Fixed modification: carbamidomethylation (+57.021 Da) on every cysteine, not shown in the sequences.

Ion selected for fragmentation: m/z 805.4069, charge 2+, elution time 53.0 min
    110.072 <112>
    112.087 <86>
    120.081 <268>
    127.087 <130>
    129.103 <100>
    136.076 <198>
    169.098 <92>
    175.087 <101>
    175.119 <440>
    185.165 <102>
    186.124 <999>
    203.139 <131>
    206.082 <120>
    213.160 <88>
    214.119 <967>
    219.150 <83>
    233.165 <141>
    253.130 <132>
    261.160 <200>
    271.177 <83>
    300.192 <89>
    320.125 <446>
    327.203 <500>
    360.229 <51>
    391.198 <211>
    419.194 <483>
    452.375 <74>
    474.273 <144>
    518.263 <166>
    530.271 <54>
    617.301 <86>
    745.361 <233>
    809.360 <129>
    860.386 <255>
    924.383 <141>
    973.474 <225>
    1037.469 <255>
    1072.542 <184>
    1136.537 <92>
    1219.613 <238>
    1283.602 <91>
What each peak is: {"112.087": "immonium R-NH3", "120.081": "immonium F", "175.119": "y1", "185.165": "internal VI-CO", "186.124": "a2", "213.160": "internal VI", "214.119": "b2", "233.165": "internal IF-CO", "261.160": "internal IF", "327.203": "b3", "360.229": "internal VIF", "474.273": "b4", "530.271": "y6-CH4SO", "617.301": "y7-CH4SO", "745.361": "y8-CH4SO", "809.360": "y8", "860.386": "y9-CH4SO", "924.383": "y9", "973.474": "y10-CH4SO", "1037.469": "y10", "1072.542": "y11-CH4SO", "1136.537": "y11", "1219.613": "y12-CH4SO", "1283.602": "y12"}
Best candidate: NVIFVIDQSGSM[Oxidation]AGR, secure, 99%
Elemental formula: C68H112N20O23S; Theoretical neutral mass: 1608.7930 Da; Precursor error: +3.9 ppm; Explained intensity: 68%; Cleavages seen: 7 of 14; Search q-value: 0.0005; Protein's organism: Equus caballus

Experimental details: The material is from Equus caballus. Conditions of this sample: material: synovial fluid; extract: ProteoMiner depleted. The enzyme used for digestion was trypsin. For these measurements the instrument was Q Exactive.